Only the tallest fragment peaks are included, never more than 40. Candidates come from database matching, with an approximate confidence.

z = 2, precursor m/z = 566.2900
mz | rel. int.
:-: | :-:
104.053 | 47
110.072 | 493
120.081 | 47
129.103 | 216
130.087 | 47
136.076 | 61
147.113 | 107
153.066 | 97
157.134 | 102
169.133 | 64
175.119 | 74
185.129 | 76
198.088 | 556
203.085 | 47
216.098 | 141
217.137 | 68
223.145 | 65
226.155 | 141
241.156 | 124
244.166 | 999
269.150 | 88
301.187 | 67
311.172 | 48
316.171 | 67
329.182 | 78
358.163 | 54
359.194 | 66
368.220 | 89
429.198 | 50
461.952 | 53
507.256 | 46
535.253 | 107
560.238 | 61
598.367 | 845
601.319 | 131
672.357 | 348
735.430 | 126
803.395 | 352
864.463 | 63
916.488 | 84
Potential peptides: {"GSALMALEDPK": 0.99}
Precursor mass error: +1.1 ppm | Share of listed intensity explained: 60% | Bond coverage: 7 of 10 | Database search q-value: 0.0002 | Organism: Clostridioides difficile | Precursor neutral mass: 1130.565 Da | Order taken from the database: G1-A3, L7-E8
Labelled peaks: M immonium 104.05, y1-H2O 129.10, y1-NH3 130.09, y1 147.11, int(AL-CO) 157.13, int(AL) 185.13, b3-H2O 198.09, int(MA) 203.09, b3 216.10, y2-H2O 226.16, y2 244.17, a4 301.19, b4-H2O 311.17, int(ALM) 316.17, b4 329.18, int(LED) 358.16, y3 359.19, int(ALED) 429.20, y5 601.32, y6 672.36, y7 803.40, y8 916.49

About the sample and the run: Source organism: Clostridioides difficile 630. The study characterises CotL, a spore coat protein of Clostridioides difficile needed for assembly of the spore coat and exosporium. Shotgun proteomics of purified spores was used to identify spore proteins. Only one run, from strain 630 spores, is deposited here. Recorded for this sample: strain: 630; material: spores; extract: total spore proteins, urea 8 M. Enzyme: trypsin. MS instrument: Q Exactive HF | fragmentation: HCD.